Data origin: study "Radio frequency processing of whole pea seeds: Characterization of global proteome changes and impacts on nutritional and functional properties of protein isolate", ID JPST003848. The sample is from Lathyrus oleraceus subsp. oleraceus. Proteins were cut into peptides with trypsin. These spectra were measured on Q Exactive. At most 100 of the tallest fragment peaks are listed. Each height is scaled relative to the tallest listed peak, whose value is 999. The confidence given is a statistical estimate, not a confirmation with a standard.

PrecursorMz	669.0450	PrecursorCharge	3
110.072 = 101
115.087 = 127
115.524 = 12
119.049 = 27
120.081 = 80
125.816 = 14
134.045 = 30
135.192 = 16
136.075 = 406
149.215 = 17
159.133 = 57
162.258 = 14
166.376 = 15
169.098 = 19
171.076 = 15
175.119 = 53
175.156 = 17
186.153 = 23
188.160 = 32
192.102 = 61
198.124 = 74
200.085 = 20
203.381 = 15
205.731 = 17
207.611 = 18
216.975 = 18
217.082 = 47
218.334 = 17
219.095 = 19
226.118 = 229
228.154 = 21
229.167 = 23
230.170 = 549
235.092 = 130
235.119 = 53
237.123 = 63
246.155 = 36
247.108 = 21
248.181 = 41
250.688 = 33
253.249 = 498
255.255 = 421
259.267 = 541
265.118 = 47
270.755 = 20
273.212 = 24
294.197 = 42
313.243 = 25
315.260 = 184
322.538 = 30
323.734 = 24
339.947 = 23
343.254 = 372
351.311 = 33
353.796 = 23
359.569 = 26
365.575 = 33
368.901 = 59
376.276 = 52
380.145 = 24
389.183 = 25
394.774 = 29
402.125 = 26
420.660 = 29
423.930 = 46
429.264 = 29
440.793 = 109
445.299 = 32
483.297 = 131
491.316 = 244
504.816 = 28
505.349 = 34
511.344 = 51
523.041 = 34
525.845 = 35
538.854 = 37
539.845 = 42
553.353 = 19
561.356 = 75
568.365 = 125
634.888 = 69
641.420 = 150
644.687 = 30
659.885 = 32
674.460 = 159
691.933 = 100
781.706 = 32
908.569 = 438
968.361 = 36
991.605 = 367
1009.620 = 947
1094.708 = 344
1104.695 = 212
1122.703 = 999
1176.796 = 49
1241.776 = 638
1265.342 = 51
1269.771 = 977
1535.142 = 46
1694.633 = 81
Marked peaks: y1 134.045; y2 235.092; b2 674.460; b4 908.569; b5 1009.620; b6 1122.703; b7 1269.771; b8²⁺ 691.933; y2-H2O 217.082; y3-H2O 380.145; b5-H2O 991.605; b6-H2O 1104.695; a6 1094.708; a7 1241.776; internal PQ-CO 198.124; internal PQ 226.118; internal PH 235.119; internal YT-CO 237.123; internal YT-H2O 247.108; internal YT 265.118; internal PQY 389.183; imm(H) 110.072; imm(F) 120.081; imm(Y) 136.075; intact tag 230.170
Possible peptides: {"(+229.16)-SK(+229.16)PHTLFLPQYTD": "50%", "(+229.16)-SK(+229.16)PHTIFLPQYTD": "50%"}
I/L variants: identical fragment masses.
Observed mass: 2004.113 Da